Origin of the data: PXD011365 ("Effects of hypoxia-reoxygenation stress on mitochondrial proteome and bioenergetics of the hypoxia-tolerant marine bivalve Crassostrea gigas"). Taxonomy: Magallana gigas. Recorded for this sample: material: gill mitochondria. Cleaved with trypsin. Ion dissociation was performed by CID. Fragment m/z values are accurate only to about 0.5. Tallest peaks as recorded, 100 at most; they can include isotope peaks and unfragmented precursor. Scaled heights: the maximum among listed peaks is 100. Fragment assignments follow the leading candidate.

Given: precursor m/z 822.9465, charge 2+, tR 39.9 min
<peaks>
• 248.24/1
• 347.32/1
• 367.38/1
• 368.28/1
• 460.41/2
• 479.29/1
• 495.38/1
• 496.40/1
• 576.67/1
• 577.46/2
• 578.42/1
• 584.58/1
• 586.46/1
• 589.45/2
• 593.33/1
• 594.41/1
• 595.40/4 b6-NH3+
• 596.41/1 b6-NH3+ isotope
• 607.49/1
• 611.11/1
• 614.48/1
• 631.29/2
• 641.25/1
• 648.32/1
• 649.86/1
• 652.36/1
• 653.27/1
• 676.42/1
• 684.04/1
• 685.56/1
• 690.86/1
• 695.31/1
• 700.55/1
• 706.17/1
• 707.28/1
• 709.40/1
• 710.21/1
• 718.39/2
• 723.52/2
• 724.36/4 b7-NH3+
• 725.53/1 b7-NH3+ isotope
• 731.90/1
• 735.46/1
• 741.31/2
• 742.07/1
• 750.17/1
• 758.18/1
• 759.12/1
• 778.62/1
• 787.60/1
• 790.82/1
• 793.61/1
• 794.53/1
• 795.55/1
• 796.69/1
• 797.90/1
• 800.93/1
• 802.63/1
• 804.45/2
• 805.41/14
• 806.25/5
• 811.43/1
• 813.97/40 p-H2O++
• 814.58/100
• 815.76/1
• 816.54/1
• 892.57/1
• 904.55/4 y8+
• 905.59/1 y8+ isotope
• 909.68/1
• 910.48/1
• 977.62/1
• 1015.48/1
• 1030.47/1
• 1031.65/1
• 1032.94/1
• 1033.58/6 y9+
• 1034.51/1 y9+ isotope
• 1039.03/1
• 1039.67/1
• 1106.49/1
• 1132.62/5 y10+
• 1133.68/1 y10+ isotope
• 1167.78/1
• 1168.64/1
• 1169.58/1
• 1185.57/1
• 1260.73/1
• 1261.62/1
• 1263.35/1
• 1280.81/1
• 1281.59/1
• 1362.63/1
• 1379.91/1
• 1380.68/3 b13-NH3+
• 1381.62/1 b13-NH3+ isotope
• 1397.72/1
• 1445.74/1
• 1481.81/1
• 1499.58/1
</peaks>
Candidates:
- QAGQKVESVEELVTK, probability 0.99
Elemental formula: C70H121N19O26; Calculated mass: 1643.8730 Da; Precursor error: +3.3 ppm; Share of listed intensity explained: 29%; Backbone bonds with an ion: 3 of 14; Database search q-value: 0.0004; Order not shown by the fragments: Q1-K5, S8-K15